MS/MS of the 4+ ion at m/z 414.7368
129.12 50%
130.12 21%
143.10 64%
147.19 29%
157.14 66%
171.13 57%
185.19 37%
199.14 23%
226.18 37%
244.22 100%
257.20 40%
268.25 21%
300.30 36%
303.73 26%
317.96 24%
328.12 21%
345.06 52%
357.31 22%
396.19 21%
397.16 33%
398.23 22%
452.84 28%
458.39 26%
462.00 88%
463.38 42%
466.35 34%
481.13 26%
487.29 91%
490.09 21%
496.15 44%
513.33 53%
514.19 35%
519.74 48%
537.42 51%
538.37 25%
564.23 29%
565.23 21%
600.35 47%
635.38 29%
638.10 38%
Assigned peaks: [(147.19, "y1+"), (244.22, "y2+"), (513.33, "y5+"), (600.35, "y6+"), (462.00, "y9++"), (458.39, "y12+++"), (171.13, "b2+"), (129.12, "y1-H2O+"), (226.18, "y2-H2O+"), (328.12, "y3-NH3+"), (143.10, "a2+")]
Sequence: VAIIRT(ph)PPKSPATPK
Est. probability: 98%
Could also be: none
Elemental formula: C72H127N20O22P | Theoretical neutral mass: 1654.9171 Da | Mass error: +0.6 ppm | Explained intensity: 36% | Cleavages seen: 7 of 14 | Source protein: Microtubule-associated protein 2 (MAP2, P11137) | Organism: Homo sapiens

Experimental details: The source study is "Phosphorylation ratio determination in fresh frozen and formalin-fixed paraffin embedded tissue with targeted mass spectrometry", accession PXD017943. This one is from Homo sapiens. Conditions of this sample: material: fresh frozen brain tissue; clinical group: normal brain. The data come from Orbitrap Fusion Lumos. Low-resolution MS/MS; allow 0.5 m/z on fragment masses.